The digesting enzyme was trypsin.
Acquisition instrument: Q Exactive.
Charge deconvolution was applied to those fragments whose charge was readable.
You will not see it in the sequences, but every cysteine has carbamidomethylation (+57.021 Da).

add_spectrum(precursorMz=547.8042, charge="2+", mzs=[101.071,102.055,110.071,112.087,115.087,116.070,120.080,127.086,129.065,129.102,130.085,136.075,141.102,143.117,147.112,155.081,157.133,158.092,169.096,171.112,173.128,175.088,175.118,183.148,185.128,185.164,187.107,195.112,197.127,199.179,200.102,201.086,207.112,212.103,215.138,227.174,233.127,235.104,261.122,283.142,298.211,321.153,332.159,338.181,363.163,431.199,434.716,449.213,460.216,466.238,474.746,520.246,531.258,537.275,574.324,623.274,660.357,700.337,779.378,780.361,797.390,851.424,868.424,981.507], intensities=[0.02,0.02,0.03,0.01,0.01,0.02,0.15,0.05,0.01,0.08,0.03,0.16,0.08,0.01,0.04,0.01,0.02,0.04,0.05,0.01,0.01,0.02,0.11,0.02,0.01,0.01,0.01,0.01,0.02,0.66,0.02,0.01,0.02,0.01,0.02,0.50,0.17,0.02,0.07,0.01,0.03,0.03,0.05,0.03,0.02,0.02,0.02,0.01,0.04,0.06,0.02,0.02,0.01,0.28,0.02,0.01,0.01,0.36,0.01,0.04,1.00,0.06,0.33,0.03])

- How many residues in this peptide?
  Length: 9 residues.

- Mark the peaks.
  175.12  y1
338.18  y2
466.24  y3
537.28  y4
700.34  y5
797.39  y6
868.42  y7
434.72  y7++
981.51  y8
227.17  b2
298.21  b3
158.09  y1-NH3
321.15  y2-NH3
449.21  y3-NH3
520.25  y4-NH3
780.36  y6-NH3
199.18  a2
141.10  internal-AP-CO
157.13  internal-LA-CO
169.10  internal-AP
185.13  internal-LA
200.10  internal-AQ
207.11  internal-YA-CO
233.13  internal-PY-CO
235.10  internal-YA
261.12  internal-PY
332.16  internal-APY
363.16  internal-YAQ
460.22  internal-PYAQ
101.07  imm Q
112.09  imm R-NH3
136.08  imm Y

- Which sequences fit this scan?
  LLAPYAQYR - 0.99

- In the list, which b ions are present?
  b2 and b3.

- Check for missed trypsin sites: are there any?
  Count: 0.

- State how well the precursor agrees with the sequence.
  Calculated m/z 547.8033 implies an error of +1.7 ppm.